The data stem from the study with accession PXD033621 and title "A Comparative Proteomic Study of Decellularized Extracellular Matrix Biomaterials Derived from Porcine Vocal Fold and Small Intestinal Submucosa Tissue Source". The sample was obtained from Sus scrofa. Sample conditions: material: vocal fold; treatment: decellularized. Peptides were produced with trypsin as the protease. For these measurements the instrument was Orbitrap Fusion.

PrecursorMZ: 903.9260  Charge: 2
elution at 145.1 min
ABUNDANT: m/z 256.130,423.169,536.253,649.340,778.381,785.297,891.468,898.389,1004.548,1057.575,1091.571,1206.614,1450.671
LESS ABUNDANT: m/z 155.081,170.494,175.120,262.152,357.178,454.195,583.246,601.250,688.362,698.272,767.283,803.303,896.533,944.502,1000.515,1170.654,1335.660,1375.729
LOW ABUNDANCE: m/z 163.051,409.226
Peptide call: [+27.9949]-GLGTDEDSLIEIIC[+58.0055]SR (confidence 90%)
Theoretical neutral mass: 1805.8353 Da
Share of listed intensity explained: 81%
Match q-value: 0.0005
Stretches of unproven order: G1-G3
Annotation: 175.12 is y(1)+, 262.15 is y(2)+, 423.17 is y(3)+, 536.25 is y(4)+, 649.34 is y(5)+, 778.38 is y(6)+, 891.47 is y(7)+, 1004.55 is y(8)+, 1091.57 is y(9)+, 1206.61 is y(10)+, 1335.66 is y(11)+, 1450.67 is y(12)+, 256.13 is b(3)+, 357.18 is b(4)+, 601.25 is b(6)+, 803.30 is b(8)+, 454.20 is b(5)-H2O+, 583.25 is b(6)-H2O+, 698.27 is b(7)-H2O+, 785.30 is b(8)-H2O+, 898.39 is b(9)-H2O+